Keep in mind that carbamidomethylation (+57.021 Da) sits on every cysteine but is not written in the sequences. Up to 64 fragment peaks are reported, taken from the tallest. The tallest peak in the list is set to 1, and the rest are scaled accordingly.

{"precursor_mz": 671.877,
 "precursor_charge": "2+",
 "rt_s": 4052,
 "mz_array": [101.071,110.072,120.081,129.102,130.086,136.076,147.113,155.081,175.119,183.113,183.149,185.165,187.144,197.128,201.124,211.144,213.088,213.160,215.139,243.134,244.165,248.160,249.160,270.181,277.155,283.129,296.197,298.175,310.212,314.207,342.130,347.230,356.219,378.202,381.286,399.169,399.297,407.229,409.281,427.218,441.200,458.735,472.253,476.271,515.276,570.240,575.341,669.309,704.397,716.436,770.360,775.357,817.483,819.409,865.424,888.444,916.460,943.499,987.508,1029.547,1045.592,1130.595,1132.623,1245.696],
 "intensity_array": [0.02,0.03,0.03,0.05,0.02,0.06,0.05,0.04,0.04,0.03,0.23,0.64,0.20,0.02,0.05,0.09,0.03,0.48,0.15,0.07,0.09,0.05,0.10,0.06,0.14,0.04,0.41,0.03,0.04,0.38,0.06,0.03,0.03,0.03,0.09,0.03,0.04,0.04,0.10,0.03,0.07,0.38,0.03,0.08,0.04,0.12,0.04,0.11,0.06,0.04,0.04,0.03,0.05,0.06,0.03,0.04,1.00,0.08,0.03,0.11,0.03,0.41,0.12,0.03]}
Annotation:
  916.460 y(8)
  185.165 a(2)
  213.160 b(2)
  296.197 b(3)-H2O
  1130.595 y(10)
  314.207 b(3)
  458.735 y(8) 2+
  183.149 int(IP-CO)
  187.144 int(TI-CO)
  215.139 int(TI)
  570.240 int(PDEVE)
  1029.547 y(9)
  669.309 int(PDEVEV)
  409.281 b(4)-H2O
  211.144 int(IP)
  476.271 y(4)
  441.200 int(PDEV)
  342.130 int(PDE)
  819.409 y(7)
  147.113 y(1)
  201.124 int(VT)
  248.160 y(2)
  129.102 y(1)-H2O
  515.276 y(9) 2+
  575.341 y(5)
  213.088 int(PD)
  347.230 y(3)
  427.218 int(TIPD)
  183.113 int(VT-H2O)
  130.086 y(1)-NH3
  197.128 int(TI-H2O)
Possible sequences:
  LVTIPDEVEVTK: firm
Modified residues: none
Molecular formula: C60H103N13O21
Intensity explained: 77%
Cleavages seen: 9 of 11
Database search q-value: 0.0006

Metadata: The sample is from Methylocystis hydrogenophila. Conditions of this sample: strain: SC2; material: cells. Proteolytic enzyme: trypsin. Mass spectrometer: Q Exactive.